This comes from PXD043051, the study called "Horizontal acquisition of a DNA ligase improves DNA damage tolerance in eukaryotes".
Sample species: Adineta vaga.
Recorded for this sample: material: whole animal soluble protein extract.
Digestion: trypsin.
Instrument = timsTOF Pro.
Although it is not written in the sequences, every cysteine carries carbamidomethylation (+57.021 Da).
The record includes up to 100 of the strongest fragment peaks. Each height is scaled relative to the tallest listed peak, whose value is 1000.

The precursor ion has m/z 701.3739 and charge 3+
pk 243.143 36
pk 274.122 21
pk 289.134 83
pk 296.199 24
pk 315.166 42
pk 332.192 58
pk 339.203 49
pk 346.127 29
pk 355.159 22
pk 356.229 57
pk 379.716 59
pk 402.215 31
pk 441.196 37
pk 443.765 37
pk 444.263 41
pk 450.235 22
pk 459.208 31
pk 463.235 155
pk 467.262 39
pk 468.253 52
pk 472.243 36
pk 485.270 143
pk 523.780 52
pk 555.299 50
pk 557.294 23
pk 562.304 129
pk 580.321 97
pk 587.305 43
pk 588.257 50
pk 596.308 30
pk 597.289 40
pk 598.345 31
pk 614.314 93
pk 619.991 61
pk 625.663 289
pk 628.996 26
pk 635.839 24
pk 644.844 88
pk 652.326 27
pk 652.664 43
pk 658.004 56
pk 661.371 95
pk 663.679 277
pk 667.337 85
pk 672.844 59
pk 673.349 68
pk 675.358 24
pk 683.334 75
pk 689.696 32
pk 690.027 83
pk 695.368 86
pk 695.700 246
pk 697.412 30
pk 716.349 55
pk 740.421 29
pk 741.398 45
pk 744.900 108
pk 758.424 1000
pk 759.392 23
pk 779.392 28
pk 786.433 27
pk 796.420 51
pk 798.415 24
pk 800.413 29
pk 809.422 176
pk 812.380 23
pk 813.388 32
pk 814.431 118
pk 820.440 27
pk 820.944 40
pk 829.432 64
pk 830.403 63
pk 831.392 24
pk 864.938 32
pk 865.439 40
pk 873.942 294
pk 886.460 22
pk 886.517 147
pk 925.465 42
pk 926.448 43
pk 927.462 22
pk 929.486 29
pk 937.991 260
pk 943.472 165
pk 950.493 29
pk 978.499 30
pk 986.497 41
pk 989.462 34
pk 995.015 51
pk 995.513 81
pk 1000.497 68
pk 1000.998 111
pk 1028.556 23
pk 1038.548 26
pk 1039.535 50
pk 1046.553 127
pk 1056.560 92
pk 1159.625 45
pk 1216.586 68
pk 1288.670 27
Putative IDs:
- LNKEESIELCKPVVMQGK (confidence 0.99)
Modifications: only the fixed ones | Formula: C90H156N24O29S2 | Precursor error: +4.1 ppm | Share of listed intensity explained: 81% | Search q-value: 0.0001 | Order not fixed by the main ion series: S6-I7, Q16-G17
Identified fragments:
  243.143 b4^2+
  274.122 internal LC
  289.134 internal CK
  296.199 internal PVV
  315.166 y3-17
  332.192 y3
  339.203 b3-17
  346.127 internal EES
  356.229 b3
  379.716 y7^2+
  402.215 internal LCK
  443.765 y8^2+
  444.263 y8^2+ M+1
  459.208 internal EESI
  463.235 y4
  467.262 b4-18
  472.243 b8^2+
  485.270 b4
  523.780 y9^2+
  555.299 internal PVVMQ
  562.304 y5
  580.321 y10^2+
  596.308 b5-18
  597.289 b5-17
  614.314 b5
  625.663 y16^3+
  635.839 y11-18^2+
  644.844 y11^2+
  661.371 y6
  663.679 y17^3+
  672.844 b11^2+
  673.349 b11^2+ M+1
  683.334 b6-18
  695.368 precursor-18^3+
  695.700 precursor-17^3+
  741.398 y7-17
  744.900 y13^2+
  758.424 y7
  786.433 a7
  796.420 b7-18
  800.413 y14-18^2+
  809.422 y14^2+
  814.431 b7
  820.440 b14^2+
  820.944 b14^2+ M+1
  864.938 y15-18^2+
  865.439 y15-17^2+
  873.942 y15^2+
  886.517 y8
  925.465 b8-18
  926.448 b8-17
  929.486 y16-17^2+
  937.991 y16^2+
  943.472 b8
  978.499 b17^2+
  986.497 y17-17^2+
  995.015 y17^2+
  995.513 y17^2+ M+1
  1038.548 b9-18
  1039.535 b9-17
  1046.553 y9
  1056.560 b9
  1159.625 y10
  1216.586 b10
  1288.670 y11